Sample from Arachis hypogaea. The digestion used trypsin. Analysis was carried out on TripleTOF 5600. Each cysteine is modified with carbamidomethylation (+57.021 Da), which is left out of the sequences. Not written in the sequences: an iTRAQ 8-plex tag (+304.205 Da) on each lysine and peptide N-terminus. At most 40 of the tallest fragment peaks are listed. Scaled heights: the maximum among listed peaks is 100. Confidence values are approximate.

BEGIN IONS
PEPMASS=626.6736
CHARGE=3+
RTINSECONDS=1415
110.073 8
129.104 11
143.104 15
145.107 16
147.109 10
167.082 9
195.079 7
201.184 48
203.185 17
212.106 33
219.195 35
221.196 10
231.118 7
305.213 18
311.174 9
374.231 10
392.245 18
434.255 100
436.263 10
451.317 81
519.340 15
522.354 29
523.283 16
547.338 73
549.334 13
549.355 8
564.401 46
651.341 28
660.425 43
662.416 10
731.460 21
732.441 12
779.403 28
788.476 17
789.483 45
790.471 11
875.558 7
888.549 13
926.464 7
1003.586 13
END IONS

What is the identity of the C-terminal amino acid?
Lysine, written K.

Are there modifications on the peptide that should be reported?
None to report.

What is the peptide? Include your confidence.
1) SMQQFTESLAK | firm, 99%

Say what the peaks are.
y(1) at 451.317, y(2) at 522.354, b(1) at 392.245, b(2) at 523.283, b(3) at 651.341, b(4) at 779.403, b(5) at 926.464, intact tag at 305.213

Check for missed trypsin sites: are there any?
None present.